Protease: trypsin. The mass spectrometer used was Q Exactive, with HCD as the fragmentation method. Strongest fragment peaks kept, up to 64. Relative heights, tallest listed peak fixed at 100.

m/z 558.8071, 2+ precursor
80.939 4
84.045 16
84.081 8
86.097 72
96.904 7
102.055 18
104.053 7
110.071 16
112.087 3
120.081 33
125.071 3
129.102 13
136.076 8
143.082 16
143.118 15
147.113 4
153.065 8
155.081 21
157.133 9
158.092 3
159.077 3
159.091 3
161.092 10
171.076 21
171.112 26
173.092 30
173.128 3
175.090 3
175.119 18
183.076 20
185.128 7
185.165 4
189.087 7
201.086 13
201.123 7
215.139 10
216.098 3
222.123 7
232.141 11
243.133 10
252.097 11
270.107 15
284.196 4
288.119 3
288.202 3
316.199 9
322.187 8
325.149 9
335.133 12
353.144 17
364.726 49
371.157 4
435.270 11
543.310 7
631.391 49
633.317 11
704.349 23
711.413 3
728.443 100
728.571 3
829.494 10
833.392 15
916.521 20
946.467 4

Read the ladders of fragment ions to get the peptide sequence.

With m/z 558.8071 and charge 2+, the precursor has a neutral mass of 1115.600 Da.

Take water plus a proton (19.018) as the start and read the y series from the C-terminus:
y1 175.119: +156.101 = R
y2 322.187: +147.068 = F
y3 435.270: +113.083 = L/I
y5 631.391: +196.121 = a gap consistent with P + V
y6 728.443: +97.052 = P
y7 829.494: +101.051 = T
y8 916.521: +87.027 = S
MH+ - last y ion: 200.09 = a gap consistent with A + E

b ladder, read from the N-terminal end, beginning with a proton (1.007):
b2 201.086: +200.079 = a gap consistent with A + E
b3 288.119: +87.033 = S

The steps fix (200.079 Da)STP(196.121 Da)LFR, where a mass stands for residues that they leave open. Leu and Ile weigh the same, so both are written L.

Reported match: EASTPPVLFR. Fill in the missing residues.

EA accounts for the 200.079 gap (calc. 200.080).
PV accounts for the 196.121 gap (calc. 196.121).
Whole peptide: calculated 1115.598 Da, measured 1115.600.

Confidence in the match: 0.99
Ion assignments: 728.44 is y(6)+, 86.10 is imm L/I, 631.39 is y(5)+, 364.73 is y(6)++, 120.08 is imm F, 173.09 is a(2)+, 171.08 is internal-ST-H2O, 183.08 is b(2)-H2O+, 916.52 is y(8)+, 102.06 is a(1)+, 175.12 is y(1)+, 84.05 is imm E-H2O, 270.11 is b(3)-H2O+, 201.09 is b(2)+, 435.27 is y(3)+, 161.09 is internal-ST-CO, 829.49 is y(7)+, 316.20 is y(5)++, 322.19 is y(2)+, 189.09 is internal-ST, 371.16 is b(4)-H2O+, 711.41 is y(6)-NH3+, 288.12 is b(3)+, 112.09 is imm R-NH3, 159.08 is internal-AS, 158.09 is y(1)-NH3+